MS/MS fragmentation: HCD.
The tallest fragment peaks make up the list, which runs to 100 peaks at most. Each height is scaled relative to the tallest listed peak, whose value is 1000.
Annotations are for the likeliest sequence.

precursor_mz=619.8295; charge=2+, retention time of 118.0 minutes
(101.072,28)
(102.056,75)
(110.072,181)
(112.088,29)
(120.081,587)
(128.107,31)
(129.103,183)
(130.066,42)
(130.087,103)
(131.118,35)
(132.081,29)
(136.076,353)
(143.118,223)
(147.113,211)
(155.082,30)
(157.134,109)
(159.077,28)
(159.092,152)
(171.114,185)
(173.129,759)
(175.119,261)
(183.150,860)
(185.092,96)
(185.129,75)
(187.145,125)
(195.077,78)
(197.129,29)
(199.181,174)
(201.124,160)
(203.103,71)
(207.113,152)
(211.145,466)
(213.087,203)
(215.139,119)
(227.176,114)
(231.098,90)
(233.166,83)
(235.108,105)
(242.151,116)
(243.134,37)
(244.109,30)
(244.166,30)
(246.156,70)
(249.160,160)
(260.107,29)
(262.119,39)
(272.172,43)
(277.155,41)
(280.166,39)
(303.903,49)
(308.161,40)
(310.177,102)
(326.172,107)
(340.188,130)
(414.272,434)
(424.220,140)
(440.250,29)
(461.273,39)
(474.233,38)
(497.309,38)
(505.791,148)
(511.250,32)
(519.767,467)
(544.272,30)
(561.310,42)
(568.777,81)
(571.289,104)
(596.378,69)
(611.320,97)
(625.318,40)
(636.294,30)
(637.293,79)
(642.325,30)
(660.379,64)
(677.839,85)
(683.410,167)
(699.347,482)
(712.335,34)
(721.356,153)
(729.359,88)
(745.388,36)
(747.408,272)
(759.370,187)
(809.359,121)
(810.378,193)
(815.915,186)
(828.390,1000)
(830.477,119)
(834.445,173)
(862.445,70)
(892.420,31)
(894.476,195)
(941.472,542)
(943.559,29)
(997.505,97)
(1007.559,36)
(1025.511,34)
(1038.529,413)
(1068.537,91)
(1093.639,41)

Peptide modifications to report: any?
Yes: deamidation on Q5.

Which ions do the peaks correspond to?
120.08 imm F | 129.10 y1-H2O | 130.09 y1-NH3 | 136.08 imm Y | 147.11 y1 | 173.13 a2 | 201.12 b2 | 280.17 b3-H2O | 310.18 y2 | 340.19 internal PLQ(+0.98) | 424.22 y3 | 511.25 y9-NH3++ | 519.77 y9++ | 571.29 y4 | 642.33 y5 | 699.35 y6 | 828.39 y7 | 941.47 y8 | 1038.53 y9

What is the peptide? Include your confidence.
SIPLQ(+0.98)GAFNYK (99%)